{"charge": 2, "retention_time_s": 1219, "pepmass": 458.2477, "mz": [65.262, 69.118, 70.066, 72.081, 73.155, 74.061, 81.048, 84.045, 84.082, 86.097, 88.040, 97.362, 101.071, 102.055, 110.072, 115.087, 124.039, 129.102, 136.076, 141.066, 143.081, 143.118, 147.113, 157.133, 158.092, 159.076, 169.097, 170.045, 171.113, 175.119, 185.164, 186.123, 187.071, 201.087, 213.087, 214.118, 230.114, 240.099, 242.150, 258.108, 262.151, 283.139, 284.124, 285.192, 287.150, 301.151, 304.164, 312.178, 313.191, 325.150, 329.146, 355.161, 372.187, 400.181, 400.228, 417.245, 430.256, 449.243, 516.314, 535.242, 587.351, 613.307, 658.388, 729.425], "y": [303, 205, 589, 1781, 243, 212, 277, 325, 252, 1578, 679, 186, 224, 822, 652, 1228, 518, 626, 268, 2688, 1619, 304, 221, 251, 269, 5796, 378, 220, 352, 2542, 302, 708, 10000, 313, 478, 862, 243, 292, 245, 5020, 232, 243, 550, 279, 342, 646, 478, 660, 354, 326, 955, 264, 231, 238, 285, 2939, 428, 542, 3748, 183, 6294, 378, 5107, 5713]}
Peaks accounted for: 175.119 = y1 +R | 304.164 = y2 +E | 417.245 = y3 +I | 516.314 = y4 +V | 587.351 = y5 +A | 658.388 = y6 +A | 729.425 = y7 +A | 187.071 = b2 +GE | 258.108 = b3 +A | 329.146 = b4 +A | 400.181 = b5 +A | 158.092 = y1-17 | 240.099 = b3-18 | 159.076 = a2 | 230.114 = a3 | 301.151 = a4 | 372.187 = a5 | 449.243 = prec-18^2+ | 115.087 = internal AA-28 | 143.081 = internal AA | 143.118 = internal AV-28 | 171.113 = internal AV | 201.087 = internal EA | 214.118 = internal AAA | 242.150 = internal AAV | 72.081 = immonium V | 84.045 = immonium E-18 | 86.097 = immonium L/I | 102.055 = immonium E
Match: GEAAAVIER - confident
Error: -1.4 ppm; Matched intensity: 80%; Bond coverage: 7 of 8; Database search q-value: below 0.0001; Measured neutral mass: 914.481 Da; Residues whose order the peaks leave open: G1-E2

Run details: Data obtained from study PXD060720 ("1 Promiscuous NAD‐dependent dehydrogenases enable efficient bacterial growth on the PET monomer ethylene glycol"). Sample origin: Paracoccus denitrificans SD1. The sample: material: cells. The protease here was trypsin. Instrument: Orbitrap Exploris 480, HCD.